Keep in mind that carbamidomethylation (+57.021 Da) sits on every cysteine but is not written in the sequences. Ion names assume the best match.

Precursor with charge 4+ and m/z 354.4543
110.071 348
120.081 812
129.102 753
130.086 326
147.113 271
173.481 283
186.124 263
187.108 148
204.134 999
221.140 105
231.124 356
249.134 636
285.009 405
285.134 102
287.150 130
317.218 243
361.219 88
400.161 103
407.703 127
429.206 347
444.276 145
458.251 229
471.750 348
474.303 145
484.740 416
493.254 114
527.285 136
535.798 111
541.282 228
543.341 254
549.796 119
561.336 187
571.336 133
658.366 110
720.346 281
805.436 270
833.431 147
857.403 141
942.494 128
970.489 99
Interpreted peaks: 147.113 (y1) | 204.134 (y2) | 317.218 (y3) | 444.276 (y8++) | 493.254 (b8++) | 549.796 (b9++) | 129.102 (y1-H2O) | 130.086 (y1-NH3) | 186.124 (y2-H2O) | 187.108 (y2-NH3) | 249.134 (b2-NH3) | 407.703 (b6-NH3++) | 484.740 (b8-NH3++) | 541.282 (b9-NH3++) | 285.134 (internal HF) | 400.161 (internal HFD) | 458.251 (internal FRPG) | 110.071 (immonium H) | 120.081 (immonium F)
Putative peptide: KHFDFRPGLIGK [fairly confident, 90%]
PTMs: none
Calculated monoisotopic mass: 1413.7881 Da
Precursor error: -0.0 ppm
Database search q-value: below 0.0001
Stretches of unproven order: K1-D4, F5-G8

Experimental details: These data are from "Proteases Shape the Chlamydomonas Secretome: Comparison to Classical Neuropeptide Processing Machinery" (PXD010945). Material from Chlamydomonas reinhardtii was analysed. Sample details: material: soluble secretome of mating gametes; extract: SDS-PAGE gel slice, tryptic digest. Protease: trypsin. MS instrument: Orbitrap Fusion | fragmentation: HCD.